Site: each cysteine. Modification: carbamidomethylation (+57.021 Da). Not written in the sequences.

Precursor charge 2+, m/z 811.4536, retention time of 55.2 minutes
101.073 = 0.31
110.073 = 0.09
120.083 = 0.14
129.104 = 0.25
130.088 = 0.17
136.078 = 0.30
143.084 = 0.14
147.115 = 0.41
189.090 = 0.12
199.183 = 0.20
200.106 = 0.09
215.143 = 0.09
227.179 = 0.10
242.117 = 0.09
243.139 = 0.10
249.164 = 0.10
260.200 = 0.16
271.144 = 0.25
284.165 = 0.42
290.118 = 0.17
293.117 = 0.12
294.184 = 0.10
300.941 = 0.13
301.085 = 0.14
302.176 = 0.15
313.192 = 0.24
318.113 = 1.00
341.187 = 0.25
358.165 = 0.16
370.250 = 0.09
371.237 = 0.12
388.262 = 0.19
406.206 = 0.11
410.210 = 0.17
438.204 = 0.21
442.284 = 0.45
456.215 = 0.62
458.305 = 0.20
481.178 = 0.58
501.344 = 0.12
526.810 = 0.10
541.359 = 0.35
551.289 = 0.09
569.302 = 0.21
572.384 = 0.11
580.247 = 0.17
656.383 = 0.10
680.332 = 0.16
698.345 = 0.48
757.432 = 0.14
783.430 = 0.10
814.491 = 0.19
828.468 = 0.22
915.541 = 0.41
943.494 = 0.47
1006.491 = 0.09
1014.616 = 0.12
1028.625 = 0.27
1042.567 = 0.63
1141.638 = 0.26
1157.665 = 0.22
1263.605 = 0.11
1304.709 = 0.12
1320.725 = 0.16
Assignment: STLYELTNQAIQLK
Estimated probability: 0.99
Competing matches: n/a
Modifications: none
Formula: C72H120N18O24
Precursor error: +12.5 ppm
Explained intensity: 32%
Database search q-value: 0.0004
Protein match: Siphovirus Gp157 family protein (CNY62_02580, A0A291BW84)
Protein positions: 2-15
Measured neutral mass: 1620.893 Da
Order not fixed by the main ion series: S1-T2, N8-Q9
Peak labels: immonium Q 101.073, y(1)-H2O 129.104, y(1)-NH3 130.088, immonium Y 136.078, y(1) 147.115, b(2) 189.090, y(2) 260.200, b(3)-H2O 284.165, b(3) 302.176, QAI internal 313.192, y(3)-H2O 370.250, y(3)-NH3 371.237, y(3) 388.262, LYE internal 406.206, y(4) 501.344, y(5) 572.384, y(7) 814.491, y(8) 915.541, y(9) 1028.625, y(10) 1157.665, y(11) 1320.725

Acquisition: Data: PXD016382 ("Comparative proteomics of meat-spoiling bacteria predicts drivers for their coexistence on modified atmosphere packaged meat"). Recorded for this sample: material: bacterial cells; medium: meat simulation medium; time: exponential growth phase. The digestion used trypsin. Note that the data were acquired on Q Exactive HF-X with HCD fragmentation.